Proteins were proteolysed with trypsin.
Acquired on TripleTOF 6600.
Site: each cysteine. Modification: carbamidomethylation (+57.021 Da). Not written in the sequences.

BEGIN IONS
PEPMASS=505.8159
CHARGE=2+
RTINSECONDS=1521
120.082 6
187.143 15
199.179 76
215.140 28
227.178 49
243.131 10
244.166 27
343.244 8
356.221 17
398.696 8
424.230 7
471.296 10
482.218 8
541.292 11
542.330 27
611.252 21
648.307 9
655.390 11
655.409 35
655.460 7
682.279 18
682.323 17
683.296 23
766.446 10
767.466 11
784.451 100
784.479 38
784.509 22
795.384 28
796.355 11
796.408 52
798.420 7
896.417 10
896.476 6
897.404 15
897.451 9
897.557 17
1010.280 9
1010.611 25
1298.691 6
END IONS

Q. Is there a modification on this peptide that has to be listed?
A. None to report.

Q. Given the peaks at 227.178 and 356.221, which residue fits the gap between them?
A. The step is 129.043; glutamate (E) has residue mass 129.043 and matches it.

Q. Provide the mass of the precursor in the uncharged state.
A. Result 1009.617 Da; calc: (m/z − 1.00728) × 2.

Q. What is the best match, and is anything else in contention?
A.
1) LLELAQVPK: 0.99

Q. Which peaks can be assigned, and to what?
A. 199.179 a2; 215.140 LE-CO internal; 227.178 b2; 243.131 LE internal; 244.166 y2; 343.244 y3; 356.221 b3; 471.296 y4; 542.330 y5; 655.409 y6; 766.446 y7-H2O; 767.466 b7; 784.451 y7; 897.557 y8

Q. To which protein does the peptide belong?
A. UTP--glucose-1-phosphate uridylyltransferase (T265_09173, A0A075A5U2), residues 302 to 310.

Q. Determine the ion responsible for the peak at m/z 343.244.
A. Ion y3 is the peak at m/z 343.244: the last 3 residues (VPK), charge 1+.